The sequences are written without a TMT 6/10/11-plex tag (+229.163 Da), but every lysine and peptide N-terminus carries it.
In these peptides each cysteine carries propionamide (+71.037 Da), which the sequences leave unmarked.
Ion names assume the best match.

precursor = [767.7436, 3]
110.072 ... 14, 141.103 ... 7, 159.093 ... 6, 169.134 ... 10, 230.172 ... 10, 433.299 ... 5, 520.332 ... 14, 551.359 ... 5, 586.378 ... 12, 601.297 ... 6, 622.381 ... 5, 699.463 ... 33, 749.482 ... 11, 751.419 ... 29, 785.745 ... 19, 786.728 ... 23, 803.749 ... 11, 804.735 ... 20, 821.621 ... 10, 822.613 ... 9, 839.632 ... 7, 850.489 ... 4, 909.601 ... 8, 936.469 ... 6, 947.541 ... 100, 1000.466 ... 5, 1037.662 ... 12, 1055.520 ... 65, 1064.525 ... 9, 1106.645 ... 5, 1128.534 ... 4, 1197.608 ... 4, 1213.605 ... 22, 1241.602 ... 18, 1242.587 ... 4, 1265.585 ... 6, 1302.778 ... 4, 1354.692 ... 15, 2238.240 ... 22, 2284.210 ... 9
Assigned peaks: y(3) +GSK at 520.332, y(6) +GSS at 751.419, y(7) +V at 850.489, y(8) +P at 947.541, b(3) +LAH at 551.359, b(8) at 1055.520, b(9) +W at 1241.602, b(10) +I at 1354.692, a(9) at 1213.605, immonium H at 110.072, immonium W at 159.093, intact tag at 230.172
Possible identities: {"LAHACGSDWIPVGSSGSK": "high"}
Backbone bonds with an ion: 7 of 17 | Taxon: Mus musculus | Observed mass: 2300.209 Da | Order not shown by the fragments: L1-H3, A4-D8, G13-S15, G16-K18

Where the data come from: The sample material stems from Mus musculus. Proteins were subjected to digestion with trypsin. Source instrument: LTQ Orbitrap Velos. Fragments with a clear isotope pattern were recalculated as singly charged ions.